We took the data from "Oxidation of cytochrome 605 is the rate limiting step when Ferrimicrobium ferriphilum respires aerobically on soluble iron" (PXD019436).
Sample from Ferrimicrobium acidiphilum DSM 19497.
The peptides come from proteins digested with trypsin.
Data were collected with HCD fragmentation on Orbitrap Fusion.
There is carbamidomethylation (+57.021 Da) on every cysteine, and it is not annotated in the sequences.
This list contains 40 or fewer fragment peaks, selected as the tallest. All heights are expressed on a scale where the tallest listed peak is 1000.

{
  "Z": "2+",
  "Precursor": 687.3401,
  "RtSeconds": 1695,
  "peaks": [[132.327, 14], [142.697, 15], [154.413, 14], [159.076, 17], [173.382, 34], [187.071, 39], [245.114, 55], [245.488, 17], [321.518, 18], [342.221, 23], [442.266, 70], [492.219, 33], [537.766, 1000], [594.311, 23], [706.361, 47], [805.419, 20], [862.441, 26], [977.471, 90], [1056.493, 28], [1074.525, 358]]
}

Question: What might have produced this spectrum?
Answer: DAIPN[Deamidated]GVTLCNAK
ID confidence: 0.99

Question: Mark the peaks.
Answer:
a(2) 159.076
b(2) 187.071
y(4) 492.219
y(10)^2 537.766
y(11)^2 594.311
y(6) 706.361
y(7) 805.419
y(8) 862.441
y(9) 977.471
y(10)-H2O 1056.493
y(10) 1074.525

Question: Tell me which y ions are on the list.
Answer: y4, y6, y7, y8, y9, y10 and y11.

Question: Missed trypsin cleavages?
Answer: No site was missed.

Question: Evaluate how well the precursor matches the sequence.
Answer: The error is 0.0 ppm relative to the theoretical m/z of 687.3401.